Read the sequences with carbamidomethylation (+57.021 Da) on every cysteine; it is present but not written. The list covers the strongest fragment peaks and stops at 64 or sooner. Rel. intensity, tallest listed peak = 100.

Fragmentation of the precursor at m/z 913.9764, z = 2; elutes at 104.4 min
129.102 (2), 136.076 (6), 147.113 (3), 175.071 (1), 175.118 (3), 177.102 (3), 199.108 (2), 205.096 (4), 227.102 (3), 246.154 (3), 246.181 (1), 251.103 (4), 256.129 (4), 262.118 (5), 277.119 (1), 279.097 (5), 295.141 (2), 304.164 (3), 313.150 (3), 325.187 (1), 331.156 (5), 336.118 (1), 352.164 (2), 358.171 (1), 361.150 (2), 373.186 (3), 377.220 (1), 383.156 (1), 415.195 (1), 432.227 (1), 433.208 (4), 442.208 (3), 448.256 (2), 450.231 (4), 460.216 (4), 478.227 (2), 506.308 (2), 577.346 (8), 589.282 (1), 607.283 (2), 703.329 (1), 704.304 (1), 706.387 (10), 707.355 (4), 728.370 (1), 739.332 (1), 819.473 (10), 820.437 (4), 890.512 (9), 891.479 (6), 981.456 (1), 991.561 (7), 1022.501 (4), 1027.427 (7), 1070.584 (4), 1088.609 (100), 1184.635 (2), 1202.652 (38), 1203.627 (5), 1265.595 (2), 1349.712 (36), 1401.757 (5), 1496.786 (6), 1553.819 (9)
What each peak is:
  175.118 y1 +R
  246.154 y2 +A
  506.308 y4 +FL
  577.346 y5 +A
  706.387 y6 +E
  819.473 y7 +I
  890.512 y8 +A
  991.561 y9 +T
  1088.609 y10 +P
  1202.652 y11 +N
  1349.712 y12 +F
  1496.786 y13 +F
  1553.819 y14 +G
  175.071 b2 +SS
  331.156 b4 +VG
  478.227 b5 +F
  739.332 b7 +FN
  1070.584 y10-H2O
  1184.635 y11-H2O
  256.129 b3-H2O
  313.150 b4-H2O
  460.216 b5-H2O
  607.283 b6-H2O
  450.231 a5
  177.102 internal GF-CO
  199.108 internal PT
  205.096 internal GF
  262.118 internal FN
  304.164 internal VGF
  352.164 internal GFF
Top hit: SSVGFFNPTAIEAFLAR, probability 99%
Modifications: none | Chemical formula: C85H127N21O24 | Calculated monoisotopic mass: 1825.9363 Da | Mass error: +1.1 ppm | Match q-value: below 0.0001 | Protein match: AMP-dependent synthetase/ligase domain-containing protein (SMACR_06058, A0A8S8ZJX8) | Organism: Sordaria macrospora

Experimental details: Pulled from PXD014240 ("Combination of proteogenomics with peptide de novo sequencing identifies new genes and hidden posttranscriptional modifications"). Derived from Sordaria macrospora. Experimental condition: strain: R19027 (wild type); genotype: wild type; genome: PRJNA391581; material: mycelium; time: 7 days; medium: BMM liquid medium; method: trypsin digestion, pH 8. Protease for the digest: trypsin.